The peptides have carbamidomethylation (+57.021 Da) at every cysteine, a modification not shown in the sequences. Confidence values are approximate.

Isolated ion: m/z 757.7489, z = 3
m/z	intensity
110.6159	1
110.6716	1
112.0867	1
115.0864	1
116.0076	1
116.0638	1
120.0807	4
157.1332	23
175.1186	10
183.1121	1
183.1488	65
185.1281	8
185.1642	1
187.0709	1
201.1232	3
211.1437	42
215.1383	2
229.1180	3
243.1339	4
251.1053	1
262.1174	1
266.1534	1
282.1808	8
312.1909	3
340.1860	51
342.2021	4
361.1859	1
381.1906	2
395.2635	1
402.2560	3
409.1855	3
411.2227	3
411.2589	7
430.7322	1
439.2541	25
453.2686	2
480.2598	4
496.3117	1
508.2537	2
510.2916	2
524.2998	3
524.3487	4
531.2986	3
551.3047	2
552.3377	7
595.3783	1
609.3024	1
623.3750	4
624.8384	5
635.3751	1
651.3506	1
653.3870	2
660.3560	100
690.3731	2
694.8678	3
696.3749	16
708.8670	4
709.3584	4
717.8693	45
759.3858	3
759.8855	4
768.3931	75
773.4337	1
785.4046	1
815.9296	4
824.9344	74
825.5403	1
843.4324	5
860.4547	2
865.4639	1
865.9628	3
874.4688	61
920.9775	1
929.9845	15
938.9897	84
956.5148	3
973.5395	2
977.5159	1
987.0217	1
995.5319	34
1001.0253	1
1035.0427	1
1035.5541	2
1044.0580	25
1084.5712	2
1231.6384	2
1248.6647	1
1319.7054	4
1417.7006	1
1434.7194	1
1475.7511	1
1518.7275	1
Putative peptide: ALPLEVITN[Deamidated]AFQISLEEARR 50%; else ALPLEVLTN[Deamidated]AFQISLEEARR 50%
Neutral mass: 2270.225 Da
Interpreted peaks (best match): 112.0867 immonium R-NH3 | 120.0807 immonium F | 157.1332 a2 | 175.1186 y1 | 183.1121 internal IS-H2O | 183.1488 internal LP-CO | 185.1281 b2 | 187.0709 internal N[Deamidated]A | 201.1232 internal IS | 211.1437 internal LP | 215.1383 internal IT | 229.1180 internal EV | 243.1339 internal LE | 266.1534 y4++ | 282.1808 b3 | 340.1860 internal PLE | 342.2021 internal LEV | 395.2635 b4 | 402.2560 y3 | 430.7322 y7++ | 439.2541 internal PLEV | 453.2686 internal LPLE | 531.2986 y4 | 551.3047 y9++ | 552.3377 internal PLEVI | 595.3783 a6 | 623.3750 b6 | 624.8384 y10++ | 651.3506 y11-H2O++ | 653.3870 internal PLEVIT | 660.3560 y11++ | 696.3749 y18+++ | 708.8670 y12-H2O++ | 709.3584 y12-NH3++ | 717.8693 y12++ | 759.3858 y13-H2O++ | 759.8855 y13-NH3++ | 768.3931 y13++ | 815.9296 y14-H2O++ | 824.9344 y14++ | 843.4324 y7-NH3 | 860.4547 y7 | 865.4639 y15-H2O++ | 865.9628 y15-NH3++ | 874.4688 y15++ | 929.9845 y16-H2O++ | 938.9897 y16++ | 956.5148 y8-NH3 | 973.5395 y8 | 987.0217 y17-NH3++ | 995.5319 y17++ | 1035.5541 y18-NH3++ | 1044.0580 y18++ | 1084.5712 y9-NH3 | 1231.6384 y10-NH3 | 1248.6647 y10 | 1319.7054 y11 | 1417.7006 y12-NH3 | 1434.7194 y12

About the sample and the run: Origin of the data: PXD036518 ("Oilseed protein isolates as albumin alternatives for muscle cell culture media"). Protein cleavage by trypsin. Acquired on Orbitrap Exploris 480 with HCD.